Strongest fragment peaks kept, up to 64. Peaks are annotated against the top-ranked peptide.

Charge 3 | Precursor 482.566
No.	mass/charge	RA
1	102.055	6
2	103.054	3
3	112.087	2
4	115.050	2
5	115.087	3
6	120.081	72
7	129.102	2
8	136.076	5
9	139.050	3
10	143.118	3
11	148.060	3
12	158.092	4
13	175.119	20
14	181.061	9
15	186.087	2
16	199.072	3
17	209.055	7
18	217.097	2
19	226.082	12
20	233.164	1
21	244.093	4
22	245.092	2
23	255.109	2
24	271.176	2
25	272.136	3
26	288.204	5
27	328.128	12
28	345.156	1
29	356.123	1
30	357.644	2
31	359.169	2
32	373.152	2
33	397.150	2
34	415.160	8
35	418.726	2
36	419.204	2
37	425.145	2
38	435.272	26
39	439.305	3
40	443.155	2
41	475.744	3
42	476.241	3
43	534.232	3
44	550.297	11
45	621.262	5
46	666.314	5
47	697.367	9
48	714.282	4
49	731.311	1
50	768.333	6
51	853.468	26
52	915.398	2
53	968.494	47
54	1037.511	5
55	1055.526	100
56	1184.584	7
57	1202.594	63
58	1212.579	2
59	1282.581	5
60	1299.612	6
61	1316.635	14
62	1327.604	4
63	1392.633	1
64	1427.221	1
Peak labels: y_1 +R at 175.119; y_2 +I at 288.204; y_3 +F at 435.272; y_4 +D at 550.297; y_5 +F at 697.367; y_6 +R at 853.468; y_7 +D at 968.494; y_8 +S at 1055.526; y_9 +F at 1202.594; y_10 +N at 1316.635; b_2 +EN at 244.093; y_1-NH3 at 158.092; y_2-NH3 at 271.176; y_6-NH3 2+ at 418.726; y_7-H2O 2+ at 475.744; y_7-NH3 2+ at 476.241; y_8-H2O at 1037.511; y_9-H2O at 1184.584; y_10-NH3 at 1299.612; b_2-H2O at 226.082; b_3-H2O at 373.152; b_6-H2O at 731.311; a_1 at 102.055; int(DR) at 272.136; int(SDR) at 359.169; int(DRF) at 419.204; int(DRFD) at 534.232; Imm-R-NH3 at 112.087; Imm-F at 120.081
Candidates:
1. ENFSDRFDFIR, very high
PTMs: none | Calculated monoisotopic mass: 1444.6735 Da | Explained intensity: 79% | Bonds covered: 10 of 10 | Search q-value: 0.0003 | Neutral mass: 1444.676 Da | Order not shown by the fragments: none

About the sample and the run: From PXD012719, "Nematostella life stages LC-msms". Sample: Nematostella vectensis. Peptides were generated by digestion with trypsin. MS/MS acquired on Q Exactive. The peak lists were processed by MaxQuant, which moves fragments of known charge to their 1+ m/z.